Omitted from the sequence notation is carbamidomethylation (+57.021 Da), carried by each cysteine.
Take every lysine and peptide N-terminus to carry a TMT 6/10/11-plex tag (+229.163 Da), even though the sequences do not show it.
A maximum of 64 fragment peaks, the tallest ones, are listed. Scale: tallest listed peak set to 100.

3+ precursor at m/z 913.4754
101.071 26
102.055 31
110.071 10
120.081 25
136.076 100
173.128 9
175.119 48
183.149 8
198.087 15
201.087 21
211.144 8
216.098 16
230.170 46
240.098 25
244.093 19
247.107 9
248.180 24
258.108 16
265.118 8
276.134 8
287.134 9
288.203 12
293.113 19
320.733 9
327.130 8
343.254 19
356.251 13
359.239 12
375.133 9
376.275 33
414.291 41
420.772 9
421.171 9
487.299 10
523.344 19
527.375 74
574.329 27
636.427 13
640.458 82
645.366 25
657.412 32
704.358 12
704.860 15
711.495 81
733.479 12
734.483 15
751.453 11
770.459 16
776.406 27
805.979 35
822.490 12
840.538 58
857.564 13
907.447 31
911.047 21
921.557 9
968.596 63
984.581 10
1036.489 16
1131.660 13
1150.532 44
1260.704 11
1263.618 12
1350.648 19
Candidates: {"LAILAEQYEQSINEMMASQALR": "near certain"}
Monoisotopic mass: 2737.3982 Da
Precursor error: +2.3 ppm
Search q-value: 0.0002
Protein's organism: Mus musculus
Interpreted peaks:
ion	m/z
imm(Y)	136.076
b4	640.458
b5	711.495
b3	527.375
b7	968.596
b6	840.538
y1	175.119
cleaved tag	230.170
y10	1150.532
b2	414.291
imm(E)	102.055
y8	907.447
y7	776.406
y5	574.329
imm(Q)	101.071
int EQ-H2O	240.098
y6	645.366
int AE	201.087
b1	343.254
int NE	244.093
int YE	293.113
y12	1350.648
y9	1036.489
int EQ	258.108
int QS	216.098
int QS-H2O	198.087
b8	1131.660
y11	1263.618
y3	359.239
y2	288.203
b9	1260.704
y4	487.299
int ASQ	287.134
int EQY	421.171
int NEM	375.133
int YE-CO	265.118

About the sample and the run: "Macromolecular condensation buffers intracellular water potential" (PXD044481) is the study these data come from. Taxon: Mus musculus. Experimental condition: material: primary lung fibroblasts; tmt channels: control, hypoosmotic, hyperosmotic, low temperature, high temperature (duplicates) mixed in one run. The protein sample was treated with trypsin for digestion. Instrument used: Q Exactive. Fragmentation used: HCD.